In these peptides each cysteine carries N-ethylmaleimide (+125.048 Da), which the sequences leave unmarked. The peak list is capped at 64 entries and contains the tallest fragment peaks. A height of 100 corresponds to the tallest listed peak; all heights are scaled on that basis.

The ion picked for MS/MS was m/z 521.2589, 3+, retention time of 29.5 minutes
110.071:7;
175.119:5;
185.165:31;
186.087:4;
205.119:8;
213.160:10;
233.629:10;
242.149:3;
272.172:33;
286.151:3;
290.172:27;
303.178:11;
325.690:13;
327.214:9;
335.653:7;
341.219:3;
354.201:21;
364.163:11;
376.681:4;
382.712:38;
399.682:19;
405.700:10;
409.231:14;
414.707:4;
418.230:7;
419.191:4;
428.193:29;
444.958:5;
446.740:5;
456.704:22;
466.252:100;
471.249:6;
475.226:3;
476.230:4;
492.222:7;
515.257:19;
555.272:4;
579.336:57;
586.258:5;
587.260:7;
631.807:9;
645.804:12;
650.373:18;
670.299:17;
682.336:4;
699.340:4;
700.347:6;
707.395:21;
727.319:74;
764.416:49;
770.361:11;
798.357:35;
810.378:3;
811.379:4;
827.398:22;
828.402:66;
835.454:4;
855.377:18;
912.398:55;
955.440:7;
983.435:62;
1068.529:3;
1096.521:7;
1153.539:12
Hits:
- RAVCDGAGGALGHPR, 99%
Modified residues: only the fixed ones
Molecular formula: C64H104N24O20S
Calculated mass: 1560.7579 Da
Precursor error: -2.0 ppm
Matched intensity: 80%
Bond coverage: 12 of 14
Observed mass: 1560.755 Da
Residues whose order the peaks leave open: R1-V3
Matched peaks: 110.071 = imm H, 175.119 = y1, 186.087 = internal GAG, 205.119 = y3 2+, 233.629 = y4 2+, 242.149 = internal GAL, 272.172 = y2, 290.172 = y5 2+, 325.690 = y6 2+, 327.214 = b3, 335.653 = b5 2+, 354.201 = y7 2+, 364.163 = b6 2+, 382.712 = y8 2+, 399.682 = b7 2+, 409.231 = y3, 418.230 = y9 2+, 419.191 = b8-H2O 2+, 428.193 = b8 2+, 446.740 = y10 2+, 456.704 = b9 2+, 466.252 = y4, 492.222 = b10 2+, 515.257 = parent-H2O 3+, 555.272 = b4, 579.336 = y5, 645.804 = b13 2+, 650.373 = y6, 670.299 = b5, 707.395 = y7, 727.319 = b6, 764.416 = y8, 770.361 = a7, 798.357 = b7, 835.454 = y9, 855.377 = b8, 912.398 = b9, 955.440 = a10, 983.435 = b10, 1068.529 = a11, 1096.521 = b11, 1153.539 = b12

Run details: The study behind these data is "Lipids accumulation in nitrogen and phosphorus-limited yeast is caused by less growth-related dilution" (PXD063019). Species listed for the study: Yarrowia lipolytica and Rhodotorula toruloides. The sample: strain: IFO0880; material: cells; method: label-free data-dependent acquisition, Orbitrap Fusion Lumos. Protein digestion was performed with trypsin. MS/MS fragmentation: HCD.